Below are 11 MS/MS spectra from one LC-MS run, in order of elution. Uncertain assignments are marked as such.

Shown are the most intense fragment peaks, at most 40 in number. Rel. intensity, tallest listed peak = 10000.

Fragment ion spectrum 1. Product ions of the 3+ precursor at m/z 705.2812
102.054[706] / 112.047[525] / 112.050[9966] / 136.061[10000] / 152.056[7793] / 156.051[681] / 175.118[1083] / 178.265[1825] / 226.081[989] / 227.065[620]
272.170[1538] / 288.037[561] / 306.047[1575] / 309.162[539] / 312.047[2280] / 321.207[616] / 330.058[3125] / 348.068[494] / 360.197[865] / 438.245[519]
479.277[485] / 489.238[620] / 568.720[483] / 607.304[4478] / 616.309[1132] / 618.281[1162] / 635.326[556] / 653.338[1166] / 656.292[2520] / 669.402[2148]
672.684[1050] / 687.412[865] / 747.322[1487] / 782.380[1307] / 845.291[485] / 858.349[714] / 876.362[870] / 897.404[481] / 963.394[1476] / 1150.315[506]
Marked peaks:
- y6, 747.32
- y8, 963.39
- b5, 782.38
- b4, 653.34
- y5, 618.28
- y1, 175.12
- y7, 876.36
- y3, 360.20
- y7-H2O, 858.35
- immonium E, 102.05
- y4, 489.24
- b4-H2O, 635.33
- b2, 479.28
- b6, 897.40
Interpretation: [TMTpro]-SSSSEDS[Phospho]SSEEEEGQR, probability 55%; else [TMTpro]-SSSSEDSS[Phospho]SEEEEGQR, probability 40%
The peaks do not settle the modification site.

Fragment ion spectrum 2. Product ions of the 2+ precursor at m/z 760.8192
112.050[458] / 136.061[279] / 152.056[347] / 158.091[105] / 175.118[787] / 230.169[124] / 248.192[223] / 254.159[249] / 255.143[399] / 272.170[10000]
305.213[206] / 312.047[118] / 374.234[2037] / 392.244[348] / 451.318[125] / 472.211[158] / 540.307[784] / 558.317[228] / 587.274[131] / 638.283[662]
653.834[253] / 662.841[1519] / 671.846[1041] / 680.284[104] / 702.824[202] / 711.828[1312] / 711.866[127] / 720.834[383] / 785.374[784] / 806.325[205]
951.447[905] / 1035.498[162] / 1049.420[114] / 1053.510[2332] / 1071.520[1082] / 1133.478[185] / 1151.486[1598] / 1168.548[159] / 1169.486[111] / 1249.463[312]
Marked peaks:
- y2, 272.17
- b8-H3PO4, 1151.49
- p-H3PO4²⁺, 711.83
- y9-H3PO4, 951.45
- y1, 175.12
- y7, 785.37
- b3-H3PO4, 638.28
- y2-NH3, 255.14
- b8, 1249.46
- y2-H2O, 254.16
- whole tag, 305.21
- b1, 472.21
- y5, 587.27
- y9, 1049.42
- y1-NH3, 158.09
Interpretation: [TMTpro]-S[Phospho]PS[Phospho]PTAEDPR, probability 98%
Calculated monoisotopic mass: 1519.6282 Da

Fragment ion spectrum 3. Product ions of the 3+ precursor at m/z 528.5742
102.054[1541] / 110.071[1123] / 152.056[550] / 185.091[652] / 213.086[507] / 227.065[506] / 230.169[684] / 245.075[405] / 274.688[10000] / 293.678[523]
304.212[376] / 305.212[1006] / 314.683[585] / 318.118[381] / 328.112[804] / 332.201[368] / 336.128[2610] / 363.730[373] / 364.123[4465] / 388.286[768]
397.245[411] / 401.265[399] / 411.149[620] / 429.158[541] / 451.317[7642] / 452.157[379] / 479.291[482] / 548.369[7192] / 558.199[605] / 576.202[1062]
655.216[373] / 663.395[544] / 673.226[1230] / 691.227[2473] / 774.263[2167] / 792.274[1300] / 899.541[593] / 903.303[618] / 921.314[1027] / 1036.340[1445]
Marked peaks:
- y2²⁺, 274.69
- y1, 451.32
- y2, 548.37
- b5, 1036.34
- immonium H, 110.07
- b4, 921.31
- whole tag, 305.21
- int(DP-CO), 185.09
- b4-H2O, 903.30
- b6-H2O²⁺, 558.20
- y3, 663.40
- int(DP), 213.09
- b4-H2O²⁺, 452.16
- y3²⁺, 332.20
Interpretation: [TMTpro]-MT[Phospho]S[Phospho]HDPK[TMTpro], probability 75%

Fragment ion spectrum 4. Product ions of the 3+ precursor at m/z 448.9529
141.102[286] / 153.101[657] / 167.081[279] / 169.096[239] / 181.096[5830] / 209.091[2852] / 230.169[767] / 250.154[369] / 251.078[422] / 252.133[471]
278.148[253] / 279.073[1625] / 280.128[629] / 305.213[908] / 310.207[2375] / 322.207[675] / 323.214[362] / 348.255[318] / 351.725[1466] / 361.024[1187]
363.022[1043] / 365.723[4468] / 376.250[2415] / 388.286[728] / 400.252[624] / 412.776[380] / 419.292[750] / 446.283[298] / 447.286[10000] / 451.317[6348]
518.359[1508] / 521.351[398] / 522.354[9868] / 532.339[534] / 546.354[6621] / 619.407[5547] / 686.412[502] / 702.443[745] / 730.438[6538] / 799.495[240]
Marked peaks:
- b2, 447.29
- y2, 522.35
- b3, 546.35
- y1, 451.32
- int(PT[Dehydrated]), 181.10
- y3, 619.41
- b1, 376.25
- y3²⁺, 310.21
- a3, 518.36
- y4²⁺, 351.73
- whole tag, 305.21
- a2, 419.29
- y4, 702.44
- int(PT[Dehydrated]-CO), 153.10
- y5²⁺, 400.25
- int(T[Dehydrated]PA), 252.13
- a1, 348.26
- int(PA-CO), 141.10
- int(PT[Dehydrated]P), 278.15
- y5, 799.50
- int(PA), 169.10
Interpretation: [TMTpro]-AAVPT[Dehydrated]PAK[TMTpro], probability 90%
Calculated monoisotopic mass: 1343.8422 Da

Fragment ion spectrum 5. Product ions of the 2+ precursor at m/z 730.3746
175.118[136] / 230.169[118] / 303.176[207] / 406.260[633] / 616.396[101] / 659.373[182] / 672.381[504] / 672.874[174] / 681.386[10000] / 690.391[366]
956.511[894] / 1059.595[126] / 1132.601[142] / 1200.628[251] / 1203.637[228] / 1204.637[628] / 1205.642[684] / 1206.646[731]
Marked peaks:
- p-H3PO4²⁺, 681.39
- y9-H3PO4, 956.51
- b1, 406.26
- y2, 303.18
- y1, 175.12
- b8-H3PO4, 1059.60
- b3, 616.40
Interpretation: [TMTpro]-TPLS[Phospho]SSLSQR, probability 15%; else [TMTpro]-TPLSS[Phospho]SLSQR, probability 15%; else [TMTpro]-TPLSSSLS[Phospho]QR, probability 15%; else [TMTpro]-TPLSSS[Phospho]LSQR, probability 15%
The peaks do not settle the modification site.

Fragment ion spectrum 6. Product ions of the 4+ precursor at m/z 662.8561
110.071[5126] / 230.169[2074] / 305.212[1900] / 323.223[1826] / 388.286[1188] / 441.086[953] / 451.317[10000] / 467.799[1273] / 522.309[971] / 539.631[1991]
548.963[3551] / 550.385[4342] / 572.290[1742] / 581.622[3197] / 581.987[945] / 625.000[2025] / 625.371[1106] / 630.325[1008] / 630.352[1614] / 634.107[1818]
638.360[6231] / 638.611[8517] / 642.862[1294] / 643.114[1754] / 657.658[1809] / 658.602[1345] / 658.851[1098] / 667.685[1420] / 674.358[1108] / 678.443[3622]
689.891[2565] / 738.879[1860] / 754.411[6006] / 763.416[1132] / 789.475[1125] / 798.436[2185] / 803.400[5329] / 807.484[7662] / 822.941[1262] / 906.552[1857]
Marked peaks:
- y1, 451.32
- p-H3PO4⁴⁺ isotope, 638.61
- y4, 807.48
- p-H3PO4⁴⁺, 638.36
- b8-H3PO4²⁺, 754.41
- b8²⁺, 803.40
- immonium H, 110.07
- y2, 550.39
- y3, 678.44
- b9³⁺, 581.62
- b7-H3PO4²⁺, 689.89
- whole tag, 305.21
- b7²⁺, 738.88
- y5, 906.55
- b11³⁺, 657.66
- p-NH3⁴⁺, 658.60
- b3-H3PO4²⁺, 467.80
- b9-H3PO4²⁺, 822.94
- y4-H2O, 789.48
- b6²⁺, 674.36
- b6-H3PO4²⁺, 625.37
- p-NH3⁴⁺ isotope, 658.85
- y6²⁺, 522.31
Interpretation: [TMTpro]-K[TMTpro]QS[Phospho]ESVEEHVEQVK[TMTpro], probability 90%; else [TMTpro]-K[TMTpro]QSES[Phospho]VEEHVEQVK[TMTpro], probability 5%
The peaks do not settle the modification site.
Calculated monoisotopic mass: 2647.4040 Da

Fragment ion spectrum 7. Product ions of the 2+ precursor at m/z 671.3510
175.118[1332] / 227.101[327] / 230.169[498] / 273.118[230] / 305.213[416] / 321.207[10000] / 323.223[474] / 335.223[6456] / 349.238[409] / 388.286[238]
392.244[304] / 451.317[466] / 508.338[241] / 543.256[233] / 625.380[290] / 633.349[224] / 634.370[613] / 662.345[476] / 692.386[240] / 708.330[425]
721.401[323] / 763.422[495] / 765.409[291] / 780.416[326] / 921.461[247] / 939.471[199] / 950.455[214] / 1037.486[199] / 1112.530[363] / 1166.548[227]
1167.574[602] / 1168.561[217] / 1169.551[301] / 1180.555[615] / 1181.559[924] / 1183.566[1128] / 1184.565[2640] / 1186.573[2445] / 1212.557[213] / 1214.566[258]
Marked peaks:
- y1, 175.12
- b3, 634.37
- b8, 1167.57
- p-H2O²⁺, 662.35
- y6, 708.33
- whole tag, 305.21
- b1, 392.24
- b4, 765.41
- b6-H2O, 921.46
- y2-NH3, 273.12
- y8, 950.46
- b6, 939.47
Interpretation: [TMTpro]-SLEMSSLDR, probability 80%

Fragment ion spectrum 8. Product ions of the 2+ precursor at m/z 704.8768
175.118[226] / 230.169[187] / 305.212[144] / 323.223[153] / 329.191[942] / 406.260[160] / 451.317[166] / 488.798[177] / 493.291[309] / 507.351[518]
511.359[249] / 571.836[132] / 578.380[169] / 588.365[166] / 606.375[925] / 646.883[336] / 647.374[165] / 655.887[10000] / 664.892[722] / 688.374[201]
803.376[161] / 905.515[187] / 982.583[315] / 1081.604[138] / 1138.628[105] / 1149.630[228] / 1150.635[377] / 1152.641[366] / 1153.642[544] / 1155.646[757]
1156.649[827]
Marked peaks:
- p-H3PO4²⁺, 655.89
- y3, 329.19
- b3, 606.38
- b7-H3PO4, 982.58
- b2, 493.29
- y1, 175.12
- y9-H3PO4, 905.52
- a3, 578.38
- b3-H2O, 588.37
- y7, 803.38
- b1, 406.26
- whole tag, 305.21
Interpretation: [TMTpro]-TSLPPIS[Phospho]PGR, probability 95%
Calculated monoisotopic mass: 1407.7448 Da

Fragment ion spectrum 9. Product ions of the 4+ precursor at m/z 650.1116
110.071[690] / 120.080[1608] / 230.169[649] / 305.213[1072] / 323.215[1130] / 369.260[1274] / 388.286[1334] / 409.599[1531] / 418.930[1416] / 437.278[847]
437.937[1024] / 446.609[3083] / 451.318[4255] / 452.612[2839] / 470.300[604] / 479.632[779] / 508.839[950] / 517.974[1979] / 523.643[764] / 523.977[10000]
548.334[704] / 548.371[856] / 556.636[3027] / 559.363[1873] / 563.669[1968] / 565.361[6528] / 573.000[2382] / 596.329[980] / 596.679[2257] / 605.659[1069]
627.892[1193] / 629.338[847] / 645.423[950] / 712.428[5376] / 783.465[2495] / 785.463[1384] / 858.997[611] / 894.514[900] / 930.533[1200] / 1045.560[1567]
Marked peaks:
- y2, 565.36
- y3, 712.43
- y1, 451.32
- b9³⁺, 556.64
- y4, 783.47
- b5-H3PO4²⁺, 559.36
- immonium F, 120.08
- y6, 1045.56
- b9-H3PO4²⁺, 785.46
- b1²⁺, 369.26
- y5, 930.53
- b6-H3PO4²⁺, 627.89
- whole tag, 305.21
- b10³⁺, 605.66
- b4-H3PO4²⁺, 508.84
- b11-H3PO4²⁺, 894.51
- b11³⁺, 629.34
- y2-NH3, 548.33
- immonium H, 110.07
- b10-H3PO4²⁺, 859.00
Interpretation: [TMTpro]-K[TMTpro]PIS[Phospho]THTVDFAFNK[TMTpro], probability 90%
Calculated monoisotopic mass: 2596.4236 Da

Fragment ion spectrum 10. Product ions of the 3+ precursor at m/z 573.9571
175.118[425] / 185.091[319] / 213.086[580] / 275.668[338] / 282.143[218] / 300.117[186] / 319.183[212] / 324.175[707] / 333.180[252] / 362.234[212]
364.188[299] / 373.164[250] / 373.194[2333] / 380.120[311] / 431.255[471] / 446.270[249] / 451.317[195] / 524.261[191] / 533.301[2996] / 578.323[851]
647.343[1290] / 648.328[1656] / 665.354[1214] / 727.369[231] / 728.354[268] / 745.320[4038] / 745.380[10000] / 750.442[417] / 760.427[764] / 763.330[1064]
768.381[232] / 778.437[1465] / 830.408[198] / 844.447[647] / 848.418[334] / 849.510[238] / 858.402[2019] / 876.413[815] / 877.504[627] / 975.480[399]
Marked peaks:
- y7, 745.38
- b4-H2O, 745.32
- y5, 533.30
- y7²⁺, 373.19
- b5-H2O, 858.40
- y6, 648.33
- b5-H3PO4, 778.44
- b4-H3PO4, 665.35
- b4, 763.33
- b3-H3PO4, 578.32
- b5, 876.41
- y8, 844.45
- b6-H3PO4, 877.50
- int(PD), 213.09
- b2-H3PO4, 431.26
- y1, 175.12
- b6, 975.48
- a5, 848.42
- int(PD-CO), 185.09
- y7-H2O²⁺, 364.19
- y7-NH3, 728.35
- y4, 446.27
- y7-H2O, 727.37
- b1, 362.23
- int(PDS), 300.12
Interpretation: [TMTpro]-GS[Phospho]FSLVPDSTVAR, probability 99%
Calculated monoisotopic mass: 1718.8565 Da

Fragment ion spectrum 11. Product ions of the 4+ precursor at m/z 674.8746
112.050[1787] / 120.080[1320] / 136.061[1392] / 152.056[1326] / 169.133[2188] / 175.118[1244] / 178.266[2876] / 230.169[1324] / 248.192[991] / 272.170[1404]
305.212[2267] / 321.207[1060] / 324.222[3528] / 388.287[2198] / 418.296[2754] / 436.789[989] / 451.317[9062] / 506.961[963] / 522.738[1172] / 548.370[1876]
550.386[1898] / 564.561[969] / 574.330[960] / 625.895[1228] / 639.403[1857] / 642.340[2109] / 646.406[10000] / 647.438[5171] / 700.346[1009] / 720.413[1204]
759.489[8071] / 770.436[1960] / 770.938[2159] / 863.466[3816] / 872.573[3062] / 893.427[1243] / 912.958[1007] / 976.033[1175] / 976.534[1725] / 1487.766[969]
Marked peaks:
- b3, 646.41
- y1, 451.32
- b4, 759.49
- y3, 647.44
- y3²⁺, 324.22
- b5, 872.57
- b1, 418.30
- whole tag, 305.21
- y2, 550.39
- y6-H3PO4²⁺, 639.40
Interpretation: [TMTpro]-ILDILGETC[Carbamidomethyl]K[TMTpro]S[Phospho]EPVK[TMTpro] selected as M+2, probability 80%; else [TMTpro]-ILDILGET[Phospho]C[Carbamidomethyl]K[TMTpro]SEPVK[TMTpro] selected as M+2, probability 10%
The peaks do not settle the modification site.

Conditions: Digestion enzyme: trypsin. Frag. method: HCD.